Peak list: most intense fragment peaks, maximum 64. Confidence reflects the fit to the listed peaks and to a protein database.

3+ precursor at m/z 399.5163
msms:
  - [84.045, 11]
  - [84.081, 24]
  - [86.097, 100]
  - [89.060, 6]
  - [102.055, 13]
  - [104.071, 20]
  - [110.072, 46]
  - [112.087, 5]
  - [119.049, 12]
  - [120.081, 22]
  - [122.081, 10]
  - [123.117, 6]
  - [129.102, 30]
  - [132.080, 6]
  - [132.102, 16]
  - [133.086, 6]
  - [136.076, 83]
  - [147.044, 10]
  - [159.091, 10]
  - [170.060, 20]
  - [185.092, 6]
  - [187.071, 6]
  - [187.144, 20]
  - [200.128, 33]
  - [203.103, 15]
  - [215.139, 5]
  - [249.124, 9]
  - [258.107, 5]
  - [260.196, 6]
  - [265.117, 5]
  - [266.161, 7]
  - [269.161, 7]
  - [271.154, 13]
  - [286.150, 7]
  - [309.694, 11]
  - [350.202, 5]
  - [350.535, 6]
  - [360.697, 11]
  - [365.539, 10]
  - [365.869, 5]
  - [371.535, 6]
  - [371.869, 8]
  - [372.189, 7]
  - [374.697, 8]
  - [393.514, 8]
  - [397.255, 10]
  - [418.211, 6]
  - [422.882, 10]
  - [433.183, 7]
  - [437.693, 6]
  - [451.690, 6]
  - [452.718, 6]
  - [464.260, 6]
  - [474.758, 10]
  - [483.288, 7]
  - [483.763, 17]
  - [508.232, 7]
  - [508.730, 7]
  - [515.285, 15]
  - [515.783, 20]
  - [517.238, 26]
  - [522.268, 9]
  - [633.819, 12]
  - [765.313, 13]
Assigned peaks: 84.045 = Imm-E-H2O, 86.097 = Imm-L/I, 102.055 = Imm-E, 110.072 = Imm-H, 112.087 = Imm-R-NH3, 132.102 = y1, 136.076 = Imm-Y, 265.117 = a2, 269.161 = y2, 393.514 = precursor-H2O³⁺, 452.718 = y7²⁺, 508.232 = y8-H2O²⁺, 508.730 = y8-NH3²⁺, 517.238 = y8²⁺, 765.313 = b6
Matches:
1) YERDSNYHL (99%)
Modified residues: none
Chemical formula: C52H73N15O18
Precursor mass error: +1.1 ppm
Bonds covered: 5 of 8
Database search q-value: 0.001

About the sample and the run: Sample organism: Homo sapiens. Recorded for this sample: strain: HMy2.C1R transfected with HLA-B*40:02; material: B lymphoblastoid cells; extract: HLA class I-bound peptides (W6/32 immunoaffinity, acid elution). No enzymatic digestion preceded the measurement of these peptides. The fragmentation method was HCD, and the measurements were made on Q Exactive.